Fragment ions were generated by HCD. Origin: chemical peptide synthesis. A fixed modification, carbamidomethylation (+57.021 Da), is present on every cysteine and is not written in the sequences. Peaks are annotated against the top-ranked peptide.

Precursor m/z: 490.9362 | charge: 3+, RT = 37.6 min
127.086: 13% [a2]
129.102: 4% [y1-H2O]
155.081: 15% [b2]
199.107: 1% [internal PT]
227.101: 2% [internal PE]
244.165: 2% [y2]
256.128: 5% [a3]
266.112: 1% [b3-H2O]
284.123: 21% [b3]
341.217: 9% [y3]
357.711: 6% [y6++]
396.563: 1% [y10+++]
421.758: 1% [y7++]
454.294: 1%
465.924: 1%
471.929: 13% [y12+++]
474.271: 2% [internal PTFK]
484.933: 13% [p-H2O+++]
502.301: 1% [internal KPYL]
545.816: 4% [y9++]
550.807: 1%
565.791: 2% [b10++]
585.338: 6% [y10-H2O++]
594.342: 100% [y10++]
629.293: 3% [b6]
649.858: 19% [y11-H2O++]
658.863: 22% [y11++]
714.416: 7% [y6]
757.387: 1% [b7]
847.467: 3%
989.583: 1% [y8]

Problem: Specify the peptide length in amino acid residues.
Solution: Its length is 13 residues.

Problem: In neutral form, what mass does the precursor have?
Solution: The calculation (m/z − 1.00728) × 3 returns 1469.787 Da.

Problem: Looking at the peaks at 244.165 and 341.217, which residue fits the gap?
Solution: The interval measures 97.052 and matches proline (P), residue mass 97.053.

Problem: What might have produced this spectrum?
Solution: GPEPTFKPYLPPK
Probability correct: 99%